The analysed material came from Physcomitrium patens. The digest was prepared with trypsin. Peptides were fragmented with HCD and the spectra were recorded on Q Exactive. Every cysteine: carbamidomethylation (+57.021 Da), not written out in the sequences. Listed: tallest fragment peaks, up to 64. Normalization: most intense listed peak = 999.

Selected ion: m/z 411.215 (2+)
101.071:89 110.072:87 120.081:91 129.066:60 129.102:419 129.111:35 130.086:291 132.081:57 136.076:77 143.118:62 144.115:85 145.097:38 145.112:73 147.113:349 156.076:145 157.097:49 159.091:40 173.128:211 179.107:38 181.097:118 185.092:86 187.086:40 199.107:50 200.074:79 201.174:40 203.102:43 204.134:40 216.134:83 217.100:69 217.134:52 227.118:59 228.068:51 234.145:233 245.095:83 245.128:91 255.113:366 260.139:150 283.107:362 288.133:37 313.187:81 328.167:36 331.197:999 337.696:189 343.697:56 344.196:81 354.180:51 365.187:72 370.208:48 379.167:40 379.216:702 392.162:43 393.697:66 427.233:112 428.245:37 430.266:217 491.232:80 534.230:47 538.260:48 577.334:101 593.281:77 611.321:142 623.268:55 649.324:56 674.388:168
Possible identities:
- M[+15.9949]PFVPSK, very high, 99%
Modifications: oxidation on M1; Elemental formula: C38H60N8O10S; Calculated monoisotopic mass: 820.4153 Da; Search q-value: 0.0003; Observed mass: 820.415 Da; Stretches of unproven order: none
Fragment assignments:
- 120.081: Imm-F
- 129.102: y_1-H2O
- 130.086: y_1-NH3
- 147.113: y_1
- 181.097: b_2-CH4SO
- 216.134: y_2-H2O
- 217.100: a_2
- 234.145: y_2
- 245.095: b_2
- 313.187: y_3-H2O
- 328.167: b_3-CH4SO
- 331.197: y_3
- 337.696: y_6(2+)
- 344.196: int. PFV
- 379.216: parent-CH4SO(2+)
- 392.162: b_3
- 427.233: b_4-CH4SO
- 430.266: y_4
- 491.232: b_4
- 577.334: y_5
- 611.321: b_6-CH4SO
- 674.388: y_6